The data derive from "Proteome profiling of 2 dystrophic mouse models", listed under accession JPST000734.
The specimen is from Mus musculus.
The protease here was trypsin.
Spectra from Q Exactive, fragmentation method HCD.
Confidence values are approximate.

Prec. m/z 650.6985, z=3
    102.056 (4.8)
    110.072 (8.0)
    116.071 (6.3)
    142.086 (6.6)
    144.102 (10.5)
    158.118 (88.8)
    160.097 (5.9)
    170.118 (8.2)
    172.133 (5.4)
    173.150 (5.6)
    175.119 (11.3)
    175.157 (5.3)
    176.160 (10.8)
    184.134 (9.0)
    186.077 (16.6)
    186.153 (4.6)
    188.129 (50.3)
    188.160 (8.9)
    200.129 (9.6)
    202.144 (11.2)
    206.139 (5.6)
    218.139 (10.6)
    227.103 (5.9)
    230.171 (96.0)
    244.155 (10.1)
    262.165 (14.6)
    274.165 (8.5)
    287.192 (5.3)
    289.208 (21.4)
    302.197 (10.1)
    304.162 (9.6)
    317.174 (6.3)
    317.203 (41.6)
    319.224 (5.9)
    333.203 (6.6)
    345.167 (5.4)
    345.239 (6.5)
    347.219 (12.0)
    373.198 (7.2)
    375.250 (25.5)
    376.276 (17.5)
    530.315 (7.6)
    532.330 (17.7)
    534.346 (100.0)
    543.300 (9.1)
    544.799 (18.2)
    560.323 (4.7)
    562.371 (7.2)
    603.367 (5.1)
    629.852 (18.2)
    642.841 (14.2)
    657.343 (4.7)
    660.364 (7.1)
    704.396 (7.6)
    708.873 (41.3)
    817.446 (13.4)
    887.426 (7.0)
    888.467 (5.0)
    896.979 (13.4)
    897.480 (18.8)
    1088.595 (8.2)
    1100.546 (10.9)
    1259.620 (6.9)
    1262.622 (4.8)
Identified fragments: 102.056 imm(E); 230.171 intact tag; 289.208 a1; 317.203 b1; 376.276 y1; 530.315 int GK(tmt)D; 532.330 y6^2; 534.346 y3; 543.300 b3; 642.841 b8-NH3^2; 657.343 b4; 704.396 y9^2; 708.873 b9^2; 817.446 y11^2; 887.426 b6
Likeliest peptide: (tmt)-SPENTEGK(tmt)DGTK(tmt)
Reliability: 0.99
Other contenders: nothing close
Chemical formula: C74[13C]12H143N18[15N]3O29
Calculated mass: 1949.0674 Da
Matched intensity: 42%
Bonds covered: 6 of 11
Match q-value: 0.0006
Source protein: High mobility group nucleosome-binding domain-containing protein 3 (Hmgn3, Q9DCB1)
Protein positions: 6-17
Observed mass: 1949.074 Da
Order not fixed by the main ion series: P2-E3, T5-E6, G7-D9, G10-T11